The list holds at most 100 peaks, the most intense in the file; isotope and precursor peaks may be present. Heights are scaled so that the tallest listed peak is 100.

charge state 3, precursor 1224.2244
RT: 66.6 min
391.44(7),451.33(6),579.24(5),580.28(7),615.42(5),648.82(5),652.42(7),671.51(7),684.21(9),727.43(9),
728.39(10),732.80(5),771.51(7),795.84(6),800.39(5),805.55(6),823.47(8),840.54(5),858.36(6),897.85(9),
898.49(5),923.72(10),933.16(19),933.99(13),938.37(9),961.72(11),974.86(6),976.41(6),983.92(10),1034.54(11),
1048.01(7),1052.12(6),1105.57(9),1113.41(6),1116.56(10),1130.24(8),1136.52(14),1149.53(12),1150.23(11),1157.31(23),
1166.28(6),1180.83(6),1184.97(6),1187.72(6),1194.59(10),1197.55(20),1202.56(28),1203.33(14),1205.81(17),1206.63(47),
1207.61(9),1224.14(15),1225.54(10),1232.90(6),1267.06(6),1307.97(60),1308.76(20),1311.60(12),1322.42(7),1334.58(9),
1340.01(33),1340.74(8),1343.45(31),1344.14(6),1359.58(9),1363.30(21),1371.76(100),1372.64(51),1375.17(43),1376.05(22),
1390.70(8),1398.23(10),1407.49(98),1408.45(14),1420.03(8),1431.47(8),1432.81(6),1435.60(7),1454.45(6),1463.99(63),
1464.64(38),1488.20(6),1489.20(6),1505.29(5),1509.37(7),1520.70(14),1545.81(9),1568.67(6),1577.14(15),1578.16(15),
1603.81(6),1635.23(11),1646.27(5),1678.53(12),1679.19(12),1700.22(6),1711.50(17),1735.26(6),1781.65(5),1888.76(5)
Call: TTLSDNLLAGAGM[Oxidation]ISDETAGQQLAM[Oxidation]DTKEDEQER - 99%
Mods: oxidation on M13 and oxidation on M25
Elemental formula: C147H244N42O63S2
Mass error: -2.9 ppm
Share of listed intensity explained: 41%
Bonds covered: 16 of 33
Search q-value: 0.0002
Observed mass: 3669.651 Da
Residues whose order the peaks leave open: D5-N6, G12-M13, S15-D16, T18-A19, G20-D26, T27-K28, E29-R34
Peaks accounted for: 805.55 [y6] | 897.85 [y15^2] | 974.86 [y17-H2O^2] | 983.92 [y17^2] | 1034.54 [y8] | 1157.31 [y32^3] | 1205.81 [y21^2] | 1307.97 [y23^2] | 1334.58 [y24-H2O^2] | 1343.45 [y24^2] | 1371.76 [y25^2] | 1375.17 [b14] | 1376.05 [b14 13C] | 1407.49 [y26^2] | 1463.99 [y27^2] | 1520.70 [y28^2] | 1577.14 [b16] | 1578.16 [b16 13C] | 1635.23 [y30^2] | 1678.53 [y31^2] | 1735.26 [y32^2]

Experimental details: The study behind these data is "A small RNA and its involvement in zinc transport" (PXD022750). The biological source of the sample is Haloferax volcanii. The study characterises the small RNA s479 of the halophilic archaeon Haloferax volcanii by comparing a s479 deletion strain with the wild type. Triplicate cultures of each strain were split into cytosolic and membrane fractions, and each fraction was analysed by label-free GeLC-MS/MS to find proteins under s479 control. Sample details: strain: H66; genotype: wild type; material: cells; extract: cytosolic fraction; medium: Hv-Ca medium with uracil; time: exponential phase (OD650 0.6-0.74). The enzyme used for digestion was trypsin. Measured on LTQ Orbitrap Velos (CID). MS2 resolution: low (0.5 m/z tolerance).